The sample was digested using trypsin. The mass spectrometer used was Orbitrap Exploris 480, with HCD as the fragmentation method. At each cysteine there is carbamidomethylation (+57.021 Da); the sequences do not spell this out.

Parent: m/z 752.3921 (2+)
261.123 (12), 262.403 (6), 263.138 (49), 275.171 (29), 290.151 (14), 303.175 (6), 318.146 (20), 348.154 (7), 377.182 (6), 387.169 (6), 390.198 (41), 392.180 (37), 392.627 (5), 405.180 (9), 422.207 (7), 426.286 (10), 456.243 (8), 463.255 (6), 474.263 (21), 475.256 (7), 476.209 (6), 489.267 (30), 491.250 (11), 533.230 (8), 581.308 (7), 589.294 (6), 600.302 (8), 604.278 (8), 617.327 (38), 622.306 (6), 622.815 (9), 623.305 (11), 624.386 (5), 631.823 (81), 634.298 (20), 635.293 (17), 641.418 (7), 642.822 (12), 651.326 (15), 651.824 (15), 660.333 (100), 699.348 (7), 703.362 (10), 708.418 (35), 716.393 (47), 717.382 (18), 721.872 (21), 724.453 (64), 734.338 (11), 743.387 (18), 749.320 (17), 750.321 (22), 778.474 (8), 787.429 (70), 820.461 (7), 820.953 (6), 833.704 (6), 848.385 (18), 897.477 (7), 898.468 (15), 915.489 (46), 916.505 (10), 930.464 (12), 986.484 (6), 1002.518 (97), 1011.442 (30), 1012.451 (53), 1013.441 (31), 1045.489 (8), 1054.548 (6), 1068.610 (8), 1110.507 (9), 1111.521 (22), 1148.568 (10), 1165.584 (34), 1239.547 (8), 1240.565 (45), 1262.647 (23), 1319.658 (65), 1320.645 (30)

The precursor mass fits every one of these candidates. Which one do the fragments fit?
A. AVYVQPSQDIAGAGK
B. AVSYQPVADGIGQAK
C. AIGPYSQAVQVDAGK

C fits best. Number of matched b and y ions: 1 for A, 0 for B and 14 for C.

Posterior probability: 0.99
Assigned peaks:
660.333 → y13++
1002.518 → y10+
631.823 → y12++
787.429 → y8+
1319.658 → y13+
716.393 → y7+
915.489 → y9+
390.198 → y4+
617.327 → y6+
1165.584 → y11+
489.267 → y5+
275.171 → y3+
1262.647 → y12+
318.146 → int(GPY)
743.387 → p-H2O++
651.824 → y13-NH3++
898.468 → y9-NH3+
651.326 → y13-H2O++
261.123 → int(PY)
623.305 → y12-NH3++
1148.568 → y11-NH3+
622.815 → y12-H2O++
405.180 → int(GPYS)
600.302 → y6-NH3+
348.154 → int(PYS)
897.477 → y9-H2O+
699.348 → b7-H2O+
589.294 → b6+